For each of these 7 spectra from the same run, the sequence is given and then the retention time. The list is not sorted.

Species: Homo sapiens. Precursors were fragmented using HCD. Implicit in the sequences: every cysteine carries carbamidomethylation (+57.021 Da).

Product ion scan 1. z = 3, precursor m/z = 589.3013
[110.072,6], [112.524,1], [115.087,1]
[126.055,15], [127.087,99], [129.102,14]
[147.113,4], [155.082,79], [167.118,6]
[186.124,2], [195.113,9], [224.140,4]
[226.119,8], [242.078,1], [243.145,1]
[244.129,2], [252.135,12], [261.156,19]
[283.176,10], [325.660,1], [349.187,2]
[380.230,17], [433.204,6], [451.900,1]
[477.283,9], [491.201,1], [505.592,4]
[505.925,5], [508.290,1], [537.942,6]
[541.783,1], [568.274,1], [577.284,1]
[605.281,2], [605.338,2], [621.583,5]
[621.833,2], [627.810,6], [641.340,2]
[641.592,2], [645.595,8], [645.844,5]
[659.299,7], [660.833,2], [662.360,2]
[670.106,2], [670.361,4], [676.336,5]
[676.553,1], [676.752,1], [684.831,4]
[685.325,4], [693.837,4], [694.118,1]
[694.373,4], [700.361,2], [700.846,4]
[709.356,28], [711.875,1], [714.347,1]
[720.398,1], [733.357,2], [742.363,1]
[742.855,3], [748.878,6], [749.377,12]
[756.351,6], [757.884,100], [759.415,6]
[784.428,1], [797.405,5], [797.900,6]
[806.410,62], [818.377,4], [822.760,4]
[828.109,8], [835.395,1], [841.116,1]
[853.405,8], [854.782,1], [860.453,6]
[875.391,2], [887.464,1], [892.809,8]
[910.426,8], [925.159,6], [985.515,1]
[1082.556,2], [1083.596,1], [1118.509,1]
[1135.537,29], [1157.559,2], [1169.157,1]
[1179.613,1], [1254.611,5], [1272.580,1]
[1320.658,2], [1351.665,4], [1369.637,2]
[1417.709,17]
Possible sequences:
* GPPPPGKPQGPPPQ(deam)GDNK (99%)
Peak identities:
147.113,y1
261.156,y2
433.204,y4
659.299,y6
756.351,y7
853.405,y8
910.426,y9
1135.537,y11
568.274,y11++
1320.658,y13
660.833,y13++
1417.709,y14
709.356,y14++
757.884,y15++
505.592,y15+++
806.410,y16++
537.942,y16+++
155.082,b2
252.135,b3
349.187,b4
129.102,y1-H2O
243.145,y2-H2O
244.129,y2-NH3
835.395,y8-H2O
1118.509,y11-NH3
700.846,y14-NH3++
748.878,y15-H2O++
749.377,y15-NH3++
797.405,y16-H2O++
797.900,y16-NH3++
127.087,a2
224.140,a3
167.118,internal PP-CO
186.124,internal GK
195.113,internal PP
226.119,internal PQ
283.176,internal PGK
380.230,internal PPGK
477.283,internal PPPGK
508.290,internal PGKPQ
605.338,internal PPGKPQ
505.925,y15+++ isotope
RT (min): 37.2

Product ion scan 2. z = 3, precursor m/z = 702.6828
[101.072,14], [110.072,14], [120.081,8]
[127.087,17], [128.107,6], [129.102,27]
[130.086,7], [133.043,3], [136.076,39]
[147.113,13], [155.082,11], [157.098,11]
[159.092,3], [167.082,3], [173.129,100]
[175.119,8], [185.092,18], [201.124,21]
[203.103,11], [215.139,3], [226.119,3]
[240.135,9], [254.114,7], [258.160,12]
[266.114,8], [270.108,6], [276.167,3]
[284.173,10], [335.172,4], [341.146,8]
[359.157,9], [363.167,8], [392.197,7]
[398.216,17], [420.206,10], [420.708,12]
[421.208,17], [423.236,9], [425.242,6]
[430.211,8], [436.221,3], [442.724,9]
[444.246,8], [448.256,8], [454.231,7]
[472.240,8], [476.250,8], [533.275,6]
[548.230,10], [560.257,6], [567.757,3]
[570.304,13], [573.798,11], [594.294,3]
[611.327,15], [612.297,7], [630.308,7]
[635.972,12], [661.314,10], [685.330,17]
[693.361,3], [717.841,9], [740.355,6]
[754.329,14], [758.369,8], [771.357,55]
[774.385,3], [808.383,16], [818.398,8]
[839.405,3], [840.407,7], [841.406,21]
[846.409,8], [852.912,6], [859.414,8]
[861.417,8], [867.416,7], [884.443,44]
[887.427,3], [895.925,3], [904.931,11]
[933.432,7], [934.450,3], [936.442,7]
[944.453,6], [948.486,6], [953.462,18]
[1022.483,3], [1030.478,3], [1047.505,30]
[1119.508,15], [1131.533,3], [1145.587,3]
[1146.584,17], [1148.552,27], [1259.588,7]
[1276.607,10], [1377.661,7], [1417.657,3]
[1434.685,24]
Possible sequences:
* TVPSSSLGTQTYICNVNHK (99%)
Peak identities:
147.113,y1
284.173,y2
398.216,y3
611.327,y5
771.357,y6
884.443,y7
442.724,y7++
1047.505,y8
1148.552,y9
1276.607,y10
1377.661,y11
1434.685,y12
717.841,y12++
774.385,y13++
861.417,y15++
904.931,y16++
953.462,y17++
635.972,y17+++
201.124,b2
472.240,b5
129.102,y1-H2O
130.086,y1-NH3
594.294,y5-NH3
754.329,y6-NH3
867.416,y7-NH3
1030.478,y8-NH3
1131.533,y9-NH3
1259.588,y10-NH3
1417.657,y12-NH3
852.912,y15-NH3++
895.925,y16-H2O++
944.453,y17-H2O++
454.231,b5-H2O
173.129,a2
444.246,a5
157.098,internal PS-CO
167.082,internal PS-H2O
185.092,internal PS
359.157,internal PSSS
101.072,imm. Q
110.072,imm. H
133.043,imm. C(cam)
136.076,imm. Y
RT (min): 83.0

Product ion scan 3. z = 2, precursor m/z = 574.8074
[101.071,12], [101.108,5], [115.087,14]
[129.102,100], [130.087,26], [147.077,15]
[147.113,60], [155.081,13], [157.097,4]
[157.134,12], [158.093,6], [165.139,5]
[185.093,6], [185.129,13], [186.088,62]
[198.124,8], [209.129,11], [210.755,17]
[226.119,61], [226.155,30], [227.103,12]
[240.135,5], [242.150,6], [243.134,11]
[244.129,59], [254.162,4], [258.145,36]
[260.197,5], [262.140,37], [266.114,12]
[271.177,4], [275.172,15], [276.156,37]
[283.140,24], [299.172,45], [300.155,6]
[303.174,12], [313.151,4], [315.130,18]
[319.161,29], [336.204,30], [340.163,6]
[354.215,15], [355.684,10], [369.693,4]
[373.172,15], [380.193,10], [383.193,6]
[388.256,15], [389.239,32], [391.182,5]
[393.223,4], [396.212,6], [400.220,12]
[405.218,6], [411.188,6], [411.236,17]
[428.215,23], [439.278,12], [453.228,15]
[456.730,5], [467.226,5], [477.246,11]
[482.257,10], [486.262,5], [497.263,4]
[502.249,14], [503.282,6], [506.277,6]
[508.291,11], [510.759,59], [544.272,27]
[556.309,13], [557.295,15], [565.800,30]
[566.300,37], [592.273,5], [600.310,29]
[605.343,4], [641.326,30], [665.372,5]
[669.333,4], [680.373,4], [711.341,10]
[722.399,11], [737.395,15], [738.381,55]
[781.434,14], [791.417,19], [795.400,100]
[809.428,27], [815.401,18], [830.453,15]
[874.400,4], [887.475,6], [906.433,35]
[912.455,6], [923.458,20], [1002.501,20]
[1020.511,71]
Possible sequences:
* KPQGPPPQGDK (99%)
Peak identities:
147.113,y1
262.140,y2
319.161,y3
544.272,y5
641.326,y6
738.381,y7
369.693,y7++
795.400,y8
923.458,y9
1020.511,y10
510.759,y10++
226.155,b2
354.215,b3
411.236,b4
508.291,b5
605.343,b6
303.174,b6++
830.453,b8
887.475,b9
1002.501,b10
129.102,y1-H2O
130.087,y1-NH3
244.129,y2-H2O
906.433,y9-NH3
453.228,y9-H2O++
502.249,y10-NH3++
209.129,b2-NH3
336.204,b3-H2O
393.223,b4-H2O
101.108,a1
565.800,p-H2O++
566.300,p-NH3++
155.081,internal GP
158.093,internal QG-CO
186.088,internal QG
198.124,internal PQ-CO
226.119,internal PQ
283.140,internal PQG
380.193,internal PQGP
477.246,internal PQGPP
592.273,internal PPPQGD
101.071,imm. Q
RT (min): 14.5

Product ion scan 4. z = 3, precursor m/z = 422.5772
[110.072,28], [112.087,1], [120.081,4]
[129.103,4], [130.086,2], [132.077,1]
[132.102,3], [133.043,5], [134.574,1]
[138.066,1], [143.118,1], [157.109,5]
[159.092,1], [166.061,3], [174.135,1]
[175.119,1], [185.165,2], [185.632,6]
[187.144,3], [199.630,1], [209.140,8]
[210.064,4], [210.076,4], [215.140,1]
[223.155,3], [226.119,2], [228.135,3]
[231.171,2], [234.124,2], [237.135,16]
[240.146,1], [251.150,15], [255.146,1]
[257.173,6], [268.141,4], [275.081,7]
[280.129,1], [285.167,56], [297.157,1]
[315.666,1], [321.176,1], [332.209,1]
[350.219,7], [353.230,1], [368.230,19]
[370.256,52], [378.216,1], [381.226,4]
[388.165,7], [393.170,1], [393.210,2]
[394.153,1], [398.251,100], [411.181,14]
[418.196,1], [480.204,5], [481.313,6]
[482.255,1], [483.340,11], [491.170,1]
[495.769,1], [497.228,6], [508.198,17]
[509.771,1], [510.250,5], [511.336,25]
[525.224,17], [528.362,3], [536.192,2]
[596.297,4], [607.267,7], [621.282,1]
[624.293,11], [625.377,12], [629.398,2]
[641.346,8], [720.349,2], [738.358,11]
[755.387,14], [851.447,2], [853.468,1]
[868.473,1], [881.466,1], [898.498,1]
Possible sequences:
* RQLLNCLHVI (99%)
Peak identities:
132.102,y1
231.171,y2
368.230,y3
481.313,y4
641.346,y5
321.176,y5++
755.387,y6
868.473,y7
285.167,b2
398.251,b3
199.630,b3++
511.336,b4
625.377,b5
393.210,b6++
898.498,b7
350.219,y3-H2O
738.358,y6-NH3
851.447,y7-NH3
268.141,b2-NH3
134.574,b2-NH3++
381.226,b3-NH3
881.466,b7-NH3
509.771,b8-NH3++
257.173,a2
370.256,a3
483.340,a4
209.140,internal HV-CO
223.155,internal LH-CO
228.135,internal LN
237.135,internal HV
251.150,internal LH
275.081,internal NC
388.165,internal LNC
411.181,internal CLH
510.250,internal CLHV
525.224,internal NCLH
110.072,imm. H
112.087,imm. R-NH3
133.043,imm. C(cam)
RT (min): 107.4

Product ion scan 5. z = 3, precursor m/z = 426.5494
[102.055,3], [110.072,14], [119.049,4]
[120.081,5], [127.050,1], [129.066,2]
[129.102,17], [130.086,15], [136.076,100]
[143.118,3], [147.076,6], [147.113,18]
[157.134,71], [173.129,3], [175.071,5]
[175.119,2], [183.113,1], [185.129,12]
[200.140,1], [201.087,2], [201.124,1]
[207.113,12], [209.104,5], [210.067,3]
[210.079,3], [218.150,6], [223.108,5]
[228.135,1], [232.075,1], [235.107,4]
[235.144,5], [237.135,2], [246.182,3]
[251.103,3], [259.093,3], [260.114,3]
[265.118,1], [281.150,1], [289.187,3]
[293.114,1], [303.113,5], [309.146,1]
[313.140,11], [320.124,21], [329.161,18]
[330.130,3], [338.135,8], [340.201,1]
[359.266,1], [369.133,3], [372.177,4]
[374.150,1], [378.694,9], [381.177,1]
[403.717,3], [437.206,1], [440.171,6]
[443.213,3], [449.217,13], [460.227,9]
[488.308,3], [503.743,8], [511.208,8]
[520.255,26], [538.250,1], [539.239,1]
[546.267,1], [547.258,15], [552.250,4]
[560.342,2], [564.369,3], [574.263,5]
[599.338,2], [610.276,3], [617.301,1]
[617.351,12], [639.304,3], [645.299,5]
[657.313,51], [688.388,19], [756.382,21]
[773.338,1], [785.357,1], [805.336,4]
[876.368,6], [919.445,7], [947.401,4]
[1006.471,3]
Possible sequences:
* ALSSYVHACAAK (99%)
Peak identities:
147.113,y1
218.150,y2
289.187,y3
449.217,y4
520.255,y5
657.313,y6
329.161,y6++
756.382,y7
378.694,y7++
919.445,y8
460.227,y8++
1006.471,y9
503.743,y9++
547.258,y10++
185.129,b2
129.102,y1-H2O
130.086,y1-NH3
200.140,y2-H2O
201.124,y2-NH3
538.250,y10-H2O++
157.134,a2
147.076,internal SS-CO
175.071,internal SS
209.104,internal HA
223.108,internal SY-CO
232.075,internal AC
237.135,internal VH
251.103,internal SY
303.113,internal ACA
320.124,internal SSY-H2O
338.135,internal SSY
369.133,internal HAC
374.150,internal ACAA
437.206,internal SSYV
440.171,internal HACA
110.072,imm. H
136.076,imm. Y
RT (min): 55.7

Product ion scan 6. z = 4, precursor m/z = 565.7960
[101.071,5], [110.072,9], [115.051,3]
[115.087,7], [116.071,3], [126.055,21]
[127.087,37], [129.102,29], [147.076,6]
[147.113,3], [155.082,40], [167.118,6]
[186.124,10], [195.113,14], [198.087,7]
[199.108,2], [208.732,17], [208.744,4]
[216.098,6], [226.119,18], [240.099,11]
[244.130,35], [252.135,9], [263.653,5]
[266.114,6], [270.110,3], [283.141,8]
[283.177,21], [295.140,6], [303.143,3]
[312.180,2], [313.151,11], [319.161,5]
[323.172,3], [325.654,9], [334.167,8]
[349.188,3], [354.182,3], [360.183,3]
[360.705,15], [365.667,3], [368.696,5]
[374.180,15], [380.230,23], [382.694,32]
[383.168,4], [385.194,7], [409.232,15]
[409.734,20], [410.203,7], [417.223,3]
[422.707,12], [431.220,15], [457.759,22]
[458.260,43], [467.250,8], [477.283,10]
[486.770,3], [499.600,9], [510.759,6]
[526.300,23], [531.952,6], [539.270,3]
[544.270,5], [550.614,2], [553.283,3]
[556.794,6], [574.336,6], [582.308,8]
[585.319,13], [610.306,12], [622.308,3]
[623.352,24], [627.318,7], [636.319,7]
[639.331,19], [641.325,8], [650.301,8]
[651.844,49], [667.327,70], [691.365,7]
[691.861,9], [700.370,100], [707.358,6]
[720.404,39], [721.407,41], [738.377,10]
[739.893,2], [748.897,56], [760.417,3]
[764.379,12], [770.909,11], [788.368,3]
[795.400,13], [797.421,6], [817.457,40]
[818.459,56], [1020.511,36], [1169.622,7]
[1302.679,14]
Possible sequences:
* GGNRPQGPPPPGKPQGPPPQGDK (99%)
Peak identities:
147.113,y1
319.161,y3
544.270,y5
641.325,y6
738.377,y7
795.400,y8
1020.511,y10
510.759,y10++
1302.679,y13
651.844,y13++
700.370,y14++
467.250,y14+++
748.897,y15++
499.600,y15+++
797.421,y16++
531.952,y16+++
115.051,b2
385.194,b4
610.306,b6
667.327,b7
334.167,b7++
764.379,b8
382.694,b8++
431.220,b9++
129.102,y1-H2O
244.130,y2-H2O
691.365,y14-H2O++
691.861,y14-NH3++
739.893,y15-H2O++
650.301,b7-NH3
325.654,b7-NH3++
374.180,b8-NH3++
422.707,b9-NH3++
582.308,a6
639.331,a7
127.087,internal GP-CO
155.082,internal GP
167.118,internal PP-CO
186.124,internal GK
195.113,internal PP
226.119,internal PQ
252.135,internal GPP
283.141,internal PQG
283.177,internal PGK
323.172,internal PPQ
349.188,internal GPPP
380.230,internal PPGK
477.283,internal PPPGK
574.336,internal PPPPGK
101.071,imm. Q
RT (min): 38.7

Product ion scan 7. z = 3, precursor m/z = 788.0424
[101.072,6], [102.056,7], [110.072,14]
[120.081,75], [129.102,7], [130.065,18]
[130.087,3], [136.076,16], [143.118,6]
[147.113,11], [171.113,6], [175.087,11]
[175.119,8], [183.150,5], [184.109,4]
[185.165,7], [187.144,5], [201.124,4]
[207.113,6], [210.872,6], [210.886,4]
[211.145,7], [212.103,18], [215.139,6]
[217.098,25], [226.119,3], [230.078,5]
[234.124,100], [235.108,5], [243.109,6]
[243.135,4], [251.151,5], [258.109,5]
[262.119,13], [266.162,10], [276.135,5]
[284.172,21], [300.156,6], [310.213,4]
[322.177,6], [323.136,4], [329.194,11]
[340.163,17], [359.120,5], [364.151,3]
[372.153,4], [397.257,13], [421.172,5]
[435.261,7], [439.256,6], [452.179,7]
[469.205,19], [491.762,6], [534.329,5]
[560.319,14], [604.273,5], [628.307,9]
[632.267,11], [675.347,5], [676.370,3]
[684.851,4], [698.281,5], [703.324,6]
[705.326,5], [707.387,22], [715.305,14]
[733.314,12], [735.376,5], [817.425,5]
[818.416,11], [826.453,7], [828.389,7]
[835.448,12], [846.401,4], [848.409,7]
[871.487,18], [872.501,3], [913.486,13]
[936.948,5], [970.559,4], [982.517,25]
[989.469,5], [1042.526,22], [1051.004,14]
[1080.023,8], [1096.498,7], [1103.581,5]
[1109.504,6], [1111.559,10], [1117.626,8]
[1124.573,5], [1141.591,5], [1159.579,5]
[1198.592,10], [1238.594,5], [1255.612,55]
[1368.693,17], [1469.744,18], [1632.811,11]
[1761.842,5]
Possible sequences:
* NFPNQEYTLGSEFQFYLHK (99%)
Peak identities:
147.113,y1
284.172,y2
397.257,y3
560.319,y4
707.387,y5
835.448,y6
982.517,y7
491.762,y7++
1111.559,y8
1198.592,y9
1255.612,y10
628.307,y10++
1368.693,y11
684.851,y11++
1469.744,y12
735.376,y12++
1632.811,y13
1761.842,y14
1051.004,y17++
262.119,b2
129.102,y1-H2O
130.087,y1-NH3
266.162,y2-H2O
818.416,y6-NH3
1238.594,y10-NH3
936.948,y15-NH3++
234.124,a2
143.118,internal LG-CO
171.113,internal LG
184.109,internal PN-CO
187.144,internal TL-CO
212.103,internal PN
215.139,internal TL
243.109,internal NQ
251.151,internal LH
258.109,internal QE
276.135,internal FQ
340.163,internal PNQ
364.151,internal SEF
372.153,internal NQE
421.172,internal QEY
469.205,internal PNQE
632.267,internal PNQEY
733.314,internal PNQEYT
101.072,imm. Q
102.056,imm. E
110.072,imm. H
120.081,imm. F
136.076,imm. Y
RT (min): 134.4